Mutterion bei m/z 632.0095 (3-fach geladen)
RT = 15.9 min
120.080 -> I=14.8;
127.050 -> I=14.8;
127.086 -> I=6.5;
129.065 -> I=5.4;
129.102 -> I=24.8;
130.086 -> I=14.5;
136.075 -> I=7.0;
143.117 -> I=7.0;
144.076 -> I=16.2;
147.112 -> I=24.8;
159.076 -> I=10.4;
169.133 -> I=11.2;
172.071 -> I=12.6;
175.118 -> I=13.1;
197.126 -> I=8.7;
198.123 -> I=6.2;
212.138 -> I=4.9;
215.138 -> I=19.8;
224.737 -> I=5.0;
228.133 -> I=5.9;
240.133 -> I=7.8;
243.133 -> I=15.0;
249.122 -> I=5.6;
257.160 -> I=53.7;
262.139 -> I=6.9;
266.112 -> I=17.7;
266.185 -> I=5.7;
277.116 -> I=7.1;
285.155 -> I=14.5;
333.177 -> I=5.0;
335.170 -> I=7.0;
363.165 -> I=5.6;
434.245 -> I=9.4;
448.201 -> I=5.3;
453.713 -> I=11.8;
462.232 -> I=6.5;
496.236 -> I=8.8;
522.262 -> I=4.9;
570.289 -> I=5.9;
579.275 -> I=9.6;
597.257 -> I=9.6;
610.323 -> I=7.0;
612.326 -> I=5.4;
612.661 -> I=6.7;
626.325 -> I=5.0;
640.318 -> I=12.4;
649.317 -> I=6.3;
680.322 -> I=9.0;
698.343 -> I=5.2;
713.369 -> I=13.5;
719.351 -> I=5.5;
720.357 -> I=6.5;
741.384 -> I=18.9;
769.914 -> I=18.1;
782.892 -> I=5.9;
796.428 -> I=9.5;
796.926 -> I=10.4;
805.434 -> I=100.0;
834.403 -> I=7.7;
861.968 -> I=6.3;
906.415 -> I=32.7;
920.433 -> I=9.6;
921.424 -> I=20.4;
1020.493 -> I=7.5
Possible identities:
#1 (cam)-NIAIGRPDEATRPDALK (outside chance)
Fragment matches: y1 (147.11) | y13 2+ (713.37) | y14 2+ (769.91) | y15 2+ (805.43) | y16 2+ (861.97) | b1 (172.07) | b2 (285.16) | y1-H2O (129.10) | y1-NH3 (130.09) | y15-H2O 2+ (796.43) | y15-NH3 2+ (796.93) | a1 (144.08) | a2 (257.16) | precursor-NH3 3+ (626.33)

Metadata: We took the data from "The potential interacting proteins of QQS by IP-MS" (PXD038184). The sample under study is from Arabidopsis thaliana. Recorded for this sample: material: anthers; time: flower stage 12-15; extract: immunoprecipitate. Enzyme: trypsin. Mass spectrometer LTQ, fragmentation HCD.